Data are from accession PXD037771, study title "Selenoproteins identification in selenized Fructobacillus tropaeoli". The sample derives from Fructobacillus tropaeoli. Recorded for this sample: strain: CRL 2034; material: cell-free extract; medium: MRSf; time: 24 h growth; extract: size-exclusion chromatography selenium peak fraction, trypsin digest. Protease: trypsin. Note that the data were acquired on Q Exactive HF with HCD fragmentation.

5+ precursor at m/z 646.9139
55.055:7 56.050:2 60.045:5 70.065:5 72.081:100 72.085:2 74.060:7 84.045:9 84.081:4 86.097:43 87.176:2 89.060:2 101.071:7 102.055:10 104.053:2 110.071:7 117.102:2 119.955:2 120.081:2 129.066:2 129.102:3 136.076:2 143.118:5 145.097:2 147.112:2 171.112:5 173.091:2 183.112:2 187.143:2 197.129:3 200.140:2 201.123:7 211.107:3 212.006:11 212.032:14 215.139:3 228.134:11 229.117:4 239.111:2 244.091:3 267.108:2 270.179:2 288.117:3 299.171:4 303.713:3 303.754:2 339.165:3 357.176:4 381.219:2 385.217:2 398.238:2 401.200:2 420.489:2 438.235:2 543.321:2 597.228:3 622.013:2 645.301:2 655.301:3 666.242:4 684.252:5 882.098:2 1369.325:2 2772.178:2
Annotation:
147.112 → y1
74.060 → y1(2+)
385.217 → y3
645.301 → y5
267.108 → b2
597.228 → b6
684.252 → b7
655.301 → b13(2+)
129.102 → y1-H2O
666.242 → b7-H2O
239.111 → a2
143.118 → internal VA-CO
145.097 → internal TA-CO
171.112 → internal VA
173.091 → internal TA
187.143 → internal LT-CO
197.129 → internal LT-H2O
200.140 → internal VQ-CO
201.123 → internal VE-CO
211.107 → internal VE-H2O
215.139 → internal LT
228.134 → internal VQ
229.117 → internal VE
244.091 → internal NE
270.179 → internal VAV
288.117 → internal TAD
299.171 → internal QVA
339.165 → internal EVQ-H2O
357.176 → internal EVQ
398.238 → internal VQVA
401.200 → internal LTAD
60.045 → S immonium
72.081 → V immonium
84.045 → E-H2O immonium
84.081 → K-NH3 immonium
86.097 → L/I immonium
101.071 → Q immonium
102.055 → E immonium
104.053 → M immonium
110.071 → H immonium
Peptide call: HEGDTGSVEVQVAVLTADINELNGHMETHK
P(correct): 0.60
Observed mass: 3229.533 Da